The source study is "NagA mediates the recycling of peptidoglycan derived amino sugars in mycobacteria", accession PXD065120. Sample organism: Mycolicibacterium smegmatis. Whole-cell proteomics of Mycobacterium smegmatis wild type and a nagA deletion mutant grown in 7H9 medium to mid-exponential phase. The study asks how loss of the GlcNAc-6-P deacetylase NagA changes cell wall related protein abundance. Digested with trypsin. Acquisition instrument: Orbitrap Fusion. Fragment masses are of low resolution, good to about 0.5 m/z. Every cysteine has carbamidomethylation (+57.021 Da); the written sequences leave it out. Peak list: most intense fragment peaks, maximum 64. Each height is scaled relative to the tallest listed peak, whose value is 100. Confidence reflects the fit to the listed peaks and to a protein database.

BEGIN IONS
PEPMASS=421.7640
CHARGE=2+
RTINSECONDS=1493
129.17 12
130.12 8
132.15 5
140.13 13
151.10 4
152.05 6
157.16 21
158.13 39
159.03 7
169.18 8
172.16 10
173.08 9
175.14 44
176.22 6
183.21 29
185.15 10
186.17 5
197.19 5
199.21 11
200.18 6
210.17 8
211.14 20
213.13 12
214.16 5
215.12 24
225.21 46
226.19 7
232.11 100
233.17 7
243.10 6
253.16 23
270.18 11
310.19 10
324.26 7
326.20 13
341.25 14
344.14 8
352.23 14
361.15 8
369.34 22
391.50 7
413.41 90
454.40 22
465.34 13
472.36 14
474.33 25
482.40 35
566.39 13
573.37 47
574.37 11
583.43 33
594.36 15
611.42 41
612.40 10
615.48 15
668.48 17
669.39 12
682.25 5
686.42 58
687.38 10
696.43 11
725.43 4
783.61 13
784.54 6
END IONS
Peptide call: RLVLEGR [firm, 99%]
Modified residues: none | Mass error: +0.1 ppm | Share of listed intensity explained: 55% | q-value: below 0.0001 | Protein: Aminopeptidase N (MSMEI_4573, I7FI17) | Position in protein: 839-845 | Precursor neutral mass: 841.513 Da | Order not fixed by the main ion series: none
Matched peaks: 175.14 y1; 232.11 y2; 361.15 y3; 474.33 y4; 573.37 y5; 686.42 y6; 270.18 b2; 369.34 b3; 482.40 b4; 611.42 b5; 668.48 b6; 157.16 y1-H2O; 158.13 y1-NH3; 215.12 y2-NH3; 253.16 b2-NH3; 352.23 b3-NH3; 465.34 b4-NH3; 594.36 b5-NH3; 129.17 a1; 341.25 a3; 454.40 a4; 574.37 y5 isotope; 612.40 b5 isotope; 687.38 y6 isotope